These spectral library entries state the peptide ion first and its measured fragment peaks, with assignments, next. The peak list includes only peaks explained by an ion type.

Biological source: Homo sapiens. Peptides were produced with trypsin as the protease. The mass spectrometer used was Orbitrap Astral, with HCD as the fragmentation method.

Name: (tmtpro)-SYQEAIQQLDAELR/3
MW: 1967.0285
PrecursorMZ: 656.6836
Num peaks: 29
136.075 318 imm Y
175.118 575 y_1
187.072 168 internal DA
240.097 168 internal QE-18
257.123 134 internal QQ
258.107 158 internal QE
271.178 138 y_2-17
288.202 999 y_2
292.128 86 internal YQ
370.207 81 internal IQQ
392.245 621 b_1
477.754 94 y_8-18^2
488.283 660 y_4
527.312 87 a_2
537.301 98 b_2-18
555.309 715 b_2
603.308 549 y_5
683.367 895 b_3
716.394 325 y_6
795.380 153 b_4-17
812.410 566 b_4
844.448 528 y_7
855.453 131 a_5
883.446 785 b_5
954.499 97 y_8-18
955.483 264 y_8-17
972.508 515 y_8
996.528 225 b_6
1085.588 262 y_9
Confidence in the match: very high

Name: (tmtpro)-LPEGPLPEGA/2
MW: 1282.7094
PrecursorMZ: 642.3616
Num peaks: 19
147.076 136 y_2
155.081 48 internal GP
199.108 470 internal PE-28
227.102 627 internal PE
258.109 64 y_3-18
276.118 138 y_3
284.123 223 internal PEG
305.212 110 cleaved tag
355.161 202 y_4-18
373.171 627 y_4
390.302 258 a_1
418.298 999 b_1
494.260 51 internal PEGPL
644.397 93 b_3
701.419 478 b_4
751.360 74 y_8-18
866.419 91 y_9
883.560 191 a_6
911.548 404 b_6
Confidence in the match: very high

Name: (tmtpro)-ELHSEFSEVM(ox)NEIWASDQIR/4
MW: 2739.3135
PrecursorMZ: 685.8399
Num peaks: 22
110.071 821 imm H
159.091 554 imm W
175.118 180 y_1
342.703 300 b_3^2
386.218 188 b_4^2
416.260 398 y_3
434.257 613 b_1
441.738 122 b_5-18^2
450.741 118 b_5^2
524.275 116 b_6^2
531.286 131 y_4
547.344 869 b_2
558.788 233 b_7-18^2
618.320 415 y_5
623.309 224 b_8-18^2
632.313 164 b_8^2
632.810 210 b_8^2+i
681.844 154 b_9^2
689.356 826 y_6
875.435 999 y_7
900.475 156 b_5
988.520 410 y_8
Confidence in the match: high

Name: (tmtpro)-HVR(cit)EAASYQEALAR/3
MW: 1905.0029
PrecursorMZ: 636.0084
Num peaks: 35
110.071 99 imm H
136.075 139 imm Y
175.119 301 y_1
201.087 65 internal EA
221.641 194 b_1^2
229.130 49 y_2-17
246.156 77 y_2
271.174 171 b_2^2
287.134 40 internal R(cit)E
292.129 41 internal YQ
305.215 77 cleaved tag
329.145 39 internal QEA
341.203 259 b_3-17^2
349.716 91 b_3^2
359.240 77 y_3
405.724 514 b_4-17^2
421.170 40 internal YQE
430.277 246 y_4
441.242 340 b_5-17^2
442.273 999 b_1
449.756 116 b_5^2
513.349 114 a_2
519.783 57 b_7-18^2
541.341 367 b_2
559.319 226 y_5
670.349 145 y_6-17
681.401 47 b_3-17
687.376 276 y_6
810.442 64 b_4-17
850.442 270 y_7
937.473 411 y_8
1008.511 362 y_9
1079.549 212 y_10
1190.576 55 y_11-18
1208.587 304 y_11
Confidence in the match: high

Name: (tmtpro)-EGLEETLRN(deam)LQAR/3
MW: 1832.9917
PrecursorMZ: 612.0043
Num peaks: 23
112.087 72 imm R-17
158.092 105 y_1-17
175.118 404 y_1
229.130 87 y_2-17
246.155 69 y_2
305.214 108 cleaved tag
357.178 76 internal N(deam)LQ
434.253 70 b_1
470.274 110 y_4-17
487.298 999 y_4
491.280 173 b_2
576.367 84 a_3
585.297 140 y_5-17
602.327 199 y_5
604.359 123 b_3
674.361 167 b_9^2
700.873 175 y_12^2
701.376 223 y_12^2+i
730.900 90 b_10^2
733.407 120 b_4
830.462 60 b_12^2
862.444 183 b_5
1084.571 73 y_9-17
Confidence in the match: very high